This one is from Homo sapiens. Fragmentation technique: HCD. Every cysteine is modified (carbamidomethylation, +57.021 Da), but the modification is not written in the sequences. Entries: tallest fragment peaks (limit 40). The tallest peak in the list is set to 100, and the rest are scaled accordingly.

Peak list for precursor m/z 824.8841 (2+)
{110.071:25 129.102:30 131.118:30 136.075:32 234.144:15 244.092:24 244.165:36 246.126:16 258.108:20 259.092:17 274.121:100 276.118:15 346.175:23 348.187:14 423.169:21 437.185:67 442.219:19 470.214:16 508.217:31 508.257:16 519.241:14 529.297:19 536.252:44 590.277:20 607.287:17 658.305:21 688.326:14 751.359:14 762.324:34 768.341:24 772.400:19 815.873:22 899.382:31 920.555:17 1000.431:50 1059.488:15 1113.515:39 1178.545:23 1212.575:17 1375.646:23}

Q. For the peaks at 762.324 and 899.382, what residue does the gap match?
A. The gap comes to 137.058. The residue that fits is histidine (H), residue mass 137.059.

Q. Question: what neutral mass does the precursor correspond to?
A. Using (m/z − 1.00728) × 2, the mass is 1647.754 Da.

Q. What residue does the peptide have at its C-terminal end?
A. Residue: glutamate (E).

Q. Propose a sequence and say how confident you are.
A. ICYVITHGDAKDQE
Reliability: confident
Lower-ranked matches: -

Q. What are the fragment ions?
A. y2 at 276.118, y4 at 519.241, y5 at 590.277, y7 at 762.324, y8 at 899.382, y9 at 1000.431, y10 at 1113.515, y11 at 1212.575, y12 at 1375.646, y12(2+) at 688.326, y13(2+) at 768.341, b2 at 274.121, b3 at 437.185, b4 at 536.252, b9 at 1059.488, b13(2+) at 751.359, y2-H2O at 258.108, y2-NH3 at 259.092, a2 at 246.126, a4 at 508.257, precursor-H2O(2+) at 815.873, internal-DQ at 244.092, internal-CYV at 423.169, H immonium at 110.071, Y immonium at 136.075

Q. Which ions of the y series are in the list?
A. y2, y4, y5, y7, y8, y9, y10, y11, y12 and y13.

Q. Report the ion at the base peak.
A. The signal at m/z 274.121 is annotated b2: the first 2 residues (IC), charge 1+.

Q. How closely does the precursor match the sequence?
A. Theoretical m/z 824.8854; mass error -1.6 ppm.

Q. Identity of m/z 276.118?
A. The ion observed at m/z 276.118 is y2. It represents the last 2 residues (QE), charge 1+.